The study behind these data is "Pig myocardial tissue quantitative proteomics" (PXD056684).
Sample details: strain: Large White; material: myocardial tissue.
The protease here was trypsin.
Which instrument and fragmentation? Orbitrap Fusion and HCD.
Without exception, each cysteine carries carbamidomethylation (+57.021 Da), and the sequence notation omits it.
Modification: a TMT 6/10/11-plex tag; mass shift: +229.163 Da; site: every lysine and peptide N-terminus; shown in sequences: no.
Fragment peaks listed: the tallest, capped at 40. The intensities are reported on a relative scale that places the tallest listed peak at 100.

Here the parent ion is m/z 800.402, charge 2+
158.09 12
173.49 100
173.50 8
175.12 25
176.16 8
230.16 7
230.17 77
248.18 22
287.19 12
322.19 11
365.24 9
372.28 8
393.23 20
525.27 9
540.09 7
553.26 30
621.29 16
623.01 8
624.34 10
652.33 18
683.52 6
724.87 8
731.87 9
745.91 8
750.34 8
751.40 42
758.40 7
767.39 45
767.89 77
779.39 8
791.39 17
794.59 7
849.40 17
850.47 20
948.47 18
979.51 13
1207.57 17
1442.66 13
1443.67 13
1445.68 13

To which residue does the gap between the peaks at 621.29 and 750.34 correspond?
Subtraction gives 129.05, which matches the residue mass of glutamate (E) (129.04).

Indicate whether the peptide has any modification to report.
No modification to report.

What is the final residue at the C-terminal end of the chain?
Arginine, symbol R.

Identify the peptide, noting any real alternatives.
YCVVVENSTGSR, confident

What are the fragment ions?
158.09 (y1-NH3), 175.12 (y1), 230.17 (intact tag), 365.24 (a1), 393.23 (b1), 525.27 (a2), 553.26 (b2), 621.29 (y6), 624.34 (a3), 652.33 (b3), 750.34 (y7), 751.40 (b4), 791.39 (prec-H2O++), 849.40 (y8), 850.47 (b5), 948.47 (y9), 979.51 (b6), 1207.57 (y11)

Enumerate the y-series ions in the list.
y1, y6, y7, y8, y9 and y11.

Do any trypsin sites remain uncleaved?
None present.